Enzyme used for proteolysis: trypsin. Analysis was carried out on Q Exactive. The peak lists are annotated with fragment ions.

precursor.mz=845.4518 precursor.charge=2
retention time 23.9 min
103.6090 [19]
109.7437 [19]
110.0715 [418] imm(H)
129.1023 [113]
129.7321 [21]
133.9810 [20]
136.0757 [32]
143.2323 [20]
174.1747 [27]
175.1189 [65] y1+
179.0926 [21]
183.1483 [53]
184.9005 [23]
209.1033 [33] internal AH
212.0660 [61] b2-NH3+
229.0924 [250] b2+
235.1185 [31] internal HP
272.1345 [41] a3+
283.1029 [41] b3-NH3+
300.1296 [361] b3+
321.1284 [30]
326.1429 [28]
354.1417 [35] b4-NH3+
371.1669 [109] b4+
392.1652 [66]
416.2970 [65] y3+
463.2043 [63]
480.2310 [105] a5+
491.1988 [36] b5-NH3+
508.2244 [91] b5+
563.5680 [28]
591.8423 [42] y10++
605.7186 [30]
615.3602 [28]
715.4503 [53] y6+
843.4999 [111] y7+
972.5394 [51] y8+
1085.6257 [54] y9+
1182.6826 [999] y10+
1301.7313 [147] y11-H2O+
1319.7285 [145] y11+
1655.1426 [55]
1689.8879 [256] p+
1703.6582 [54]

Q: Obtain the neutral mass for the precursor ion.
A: The value is 1688.889 Da, the product of (m/z − 1.00728) and 2.

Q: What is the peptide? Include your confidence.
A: NNAAHPIEQIGEKLR
Assignment confidence: very strong, 99%